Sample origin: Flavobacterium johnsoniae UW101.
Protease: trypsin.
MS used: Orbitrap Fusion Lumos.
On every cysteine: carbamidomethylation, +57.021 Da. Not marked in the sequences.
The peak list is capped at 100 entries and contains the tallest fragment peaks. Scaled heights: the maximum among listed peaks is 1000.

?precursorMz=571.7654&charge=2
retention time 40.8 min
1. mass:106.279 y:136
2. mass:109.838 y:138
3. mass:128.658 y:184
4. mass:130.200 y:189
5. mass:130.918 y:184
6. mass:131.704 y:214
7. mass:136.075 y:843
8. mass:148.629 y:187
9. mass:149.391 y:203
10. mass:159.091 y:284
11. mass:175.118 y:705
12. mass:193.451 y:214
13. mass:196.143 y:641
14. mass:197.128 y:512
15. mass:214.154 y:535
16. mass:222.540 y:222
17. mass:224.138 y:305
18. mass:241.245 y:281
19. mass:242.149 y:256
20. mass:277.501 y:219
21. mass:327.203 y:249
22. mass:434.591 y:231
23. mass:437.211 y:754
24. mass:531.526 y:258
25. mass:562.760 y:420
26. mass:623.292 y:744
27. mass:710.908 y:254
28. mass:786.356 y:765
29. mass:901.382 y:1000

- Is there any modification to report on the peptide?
  No.

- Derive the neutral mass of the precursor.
  1141.516 Da, obtained as 2 × (m/z − 1.00728).

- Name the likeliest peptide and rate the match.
  QLDYWFDR
Chance of being right: 0.99

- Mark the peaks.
  175.12 [y1], 437.21 [y3], 623.29 [y4], 786.36 [y5], 901.38 [y6], 242.15 [b2], 224.14 [b2-H2O], 214.15 [a2], 562.76 [prec-H2O++], 136.08 [immonium Y], 159.09 [immonium W]

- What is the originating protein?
  ABC transporter related (Fjoh_5049, A5F9S2), residues 112 to 119.

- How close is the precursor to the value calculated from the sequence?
  Calculation gives m/z 571.7669, hence an error of -2.6 ppm.